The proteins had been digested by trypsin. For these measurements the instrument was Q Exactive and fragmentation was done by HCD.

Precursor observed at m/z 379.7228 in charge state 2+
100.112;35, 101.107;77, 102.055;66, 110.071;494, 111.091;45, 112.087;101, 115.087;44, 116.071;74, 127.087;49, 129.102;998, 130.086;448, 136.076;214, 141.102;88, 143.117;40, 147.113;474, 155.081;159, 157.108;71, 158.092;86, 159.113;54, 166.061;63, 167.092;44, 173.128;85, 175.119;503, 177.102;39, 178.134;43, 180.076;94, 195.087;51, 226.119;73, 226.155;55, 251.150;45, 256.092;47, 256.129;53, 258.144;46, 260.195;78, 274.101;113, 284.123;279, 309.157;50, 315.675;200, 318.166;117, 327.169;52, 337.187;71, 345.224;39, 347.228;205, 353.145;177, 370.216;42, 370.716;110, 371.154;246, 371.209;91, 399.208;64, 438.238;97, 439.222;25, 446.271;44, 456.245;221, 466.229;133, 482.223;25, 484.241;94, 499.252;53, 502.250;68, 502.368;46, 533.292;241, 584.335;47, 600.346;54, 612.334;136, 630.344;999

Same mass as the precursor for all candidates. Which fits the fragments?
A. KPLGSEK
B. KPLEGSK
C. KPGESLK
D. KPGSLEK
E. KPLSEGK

C, sequence KPGESLK.

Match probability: 98%
Explained peaks: 101.11 -> a1; 102.06 -> Imm-E; 129.10 -> y1-18; 130.09 -> y1-17; 147.11 -> y1; 226.16 -> b2; 256.09 -> GES-18 internal; 258.14 -> y5-18^2+; 260.20 -> y2; 274.10 -> GES internal; 284.12 -> PGE internal; 315.68 -> y6^2+; 347.23 -> y3; 370.72 -> p-18^2+; 371.15 -> PGES internal; 371.21 -> p-17^2+; 482.22 -> b5-17; 484.24 -> PGESL internal; 499.25 -> b5; 533.29 -> y5; 584.34 -> a6; 612.33 -> b6; 630.34 -> y6